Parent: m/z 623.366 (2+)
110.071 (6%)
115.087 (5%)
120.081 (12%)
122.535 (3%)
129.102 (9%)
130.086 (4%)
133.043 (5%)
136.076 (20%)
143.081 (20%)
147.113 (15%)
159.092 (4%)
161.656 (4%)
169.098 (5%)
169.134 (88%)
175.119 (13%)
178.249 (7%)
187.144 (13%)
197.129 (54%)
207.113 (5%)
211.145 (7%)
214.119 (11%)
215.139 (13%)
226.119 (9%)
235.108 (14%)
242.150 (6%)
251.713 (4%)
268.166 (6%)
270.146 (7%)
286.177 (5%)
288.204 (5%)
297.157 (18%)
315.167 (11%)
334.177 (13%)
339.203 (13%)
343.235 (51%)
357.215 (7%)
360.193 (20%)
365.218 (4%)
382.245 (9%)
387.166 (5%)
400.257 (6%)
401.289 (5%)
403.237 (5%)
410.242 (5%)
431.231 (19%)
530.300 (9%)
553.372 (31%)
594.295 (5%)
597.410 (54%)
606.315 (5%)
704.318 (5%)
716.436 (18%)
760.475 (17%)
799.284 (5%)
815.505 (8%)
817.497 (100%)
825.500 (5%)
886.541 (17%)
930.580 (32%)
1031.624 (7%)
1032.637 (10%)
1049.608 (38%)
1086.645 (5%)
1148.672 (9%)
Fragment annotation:
* 147.11 = y1 +K
* 343.24 = y3 +PV
* 553.37 = y5 +PI
* 716.44 = y6 +Y
* 815.51 = y7 +V
* 886.54 = y8 +A
* 1049.61 = y9 +Y
* 1148.67 = y10 +V
* 197.13 = b2 +PV
* 360.19 = b3 +Y
* 431.23 = b4 +A
* 530.30 = b5 +V
* 129.10 = y1-H2O
* 130.09 = y1-NH3
* 169.13 = a2
* 403.24 = a4
* 207.11 = int. YA-CO
* 211.15 = int. PI
* 235.11 = int. YA
* 334.18 = int. VYA
* 136.08 = immonium Y
Ranked matches:
1. PVYAVYPIPVK	almost certain, 99%
Calculated mass: 1244.7169 Da
Share of listed intensity explained: 48%
Backbone bonds with an ion: 8 of 10
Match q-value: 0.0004
Observed mass: 1244.717 Da
Cleavage: one end was not made by the enzyme
Order not fixed by the main ion series: P7-I8, P9-V10

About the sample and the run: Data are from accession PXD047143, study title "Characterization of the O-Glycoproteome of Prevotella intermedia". The sample was obtained from Prevotella intermedia ATCC 25611 = DSM 20706. Recorded for this sample: strain: ATCC 25611. Proteolysis: trypsin. Instrument: Orbitrap Fusion Lumos.